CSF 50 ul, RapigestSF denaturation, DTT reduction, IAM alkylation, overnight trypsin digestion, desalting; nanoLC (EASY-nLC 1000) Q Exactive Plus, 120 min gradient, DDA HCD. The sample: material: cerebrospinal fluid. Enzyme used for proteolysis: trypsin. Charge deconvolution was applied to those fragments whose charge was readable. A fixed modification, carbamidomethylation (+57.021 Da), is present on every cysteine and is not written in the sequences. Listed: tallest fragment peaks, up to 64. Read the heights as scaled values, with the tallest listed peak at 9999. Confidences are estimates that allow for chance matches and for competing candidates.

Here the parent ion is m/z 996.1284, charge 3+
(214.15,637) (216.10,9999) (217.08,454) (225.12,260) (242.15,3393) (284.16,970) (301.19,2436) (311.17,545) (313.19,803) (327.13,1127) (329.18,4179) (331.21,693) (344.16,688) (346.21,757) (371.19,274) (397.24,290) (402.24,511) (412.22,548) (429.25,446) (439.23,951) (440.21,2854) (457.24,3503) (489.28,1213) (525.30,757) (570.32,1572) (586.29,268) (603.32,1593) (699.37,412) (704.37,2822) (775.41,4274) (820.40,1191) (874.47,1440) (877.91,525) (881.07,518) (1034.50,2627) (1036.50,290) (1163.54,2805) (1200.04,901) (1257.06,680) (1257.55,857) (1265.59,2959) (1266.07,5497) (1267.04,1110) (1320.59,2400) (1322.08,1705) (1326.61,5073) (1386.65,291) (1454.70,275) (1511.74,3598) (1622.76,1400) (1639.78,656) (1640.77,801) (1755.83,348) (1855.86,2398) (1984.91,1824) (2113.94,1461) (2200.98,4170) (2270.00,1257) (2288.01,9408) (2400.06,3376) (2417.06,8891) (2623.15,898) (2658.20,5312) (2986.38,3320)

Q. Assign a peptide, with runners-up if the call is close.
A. SGALQIESSEETDQGKYECVATNSAGVR - very high

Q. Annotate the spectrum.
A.
214.15	int(LQ-CO)
216.10	b(3)
217.08	int(ES)
242.15	int(LQ)
301.19	a(4)
311.17	b(4)-H2O
313.19	int(ALQ)
329.18	b(4)
331.21	y(3)
371.19	int(QIE)
402.24	y(4)
429.25	a(5)
439.23	b(5)-H2O
440.21	b(5)-NH3
457.24	b(5)
489.28	y(5)
570.32	b(6)
603.32	y(6)
699.37	b(7)
704.37	y(7)
775.41	y(8)
820.40	y(15)++
874.47	y(9)
877.91	y(16)++
1034.50	y(10)
1163.54	y(11)
1257.06	y(23)-NH3++
1320.59	y(24)-H2O++
1326.61	y(12)
1454.70	y(13)
1511.74	y(14)
1622.76	y(15)-NH3
1639.78	y(15)
1855.86	y(17)
1984.91	y(18)
2113.94	y(19)
2200.98	y(20)
2270.00	y(21)-H2O
2288.01	y(21)
2417.06	y(22)
2658.20	y(24)
2986.38	precursor

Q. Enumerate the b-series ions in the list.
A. b3, b4, b5, b6 and b7.

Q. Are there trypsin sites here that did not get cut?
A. Yes, 1; the enzyme did not cut after K16.

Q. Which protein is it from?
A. Isoform PTPS-MEA of Receptor-type tyrosine-protein phosphatase S (PTPRS, Q13332-2), residues 189 to 216.

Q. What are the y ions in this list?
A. y3, y4, y5, y6, y7, y8, y9, y10, y11, y12, y13, y14, y15, y16, y17, y18, y19, y20, y21, y22 and y24.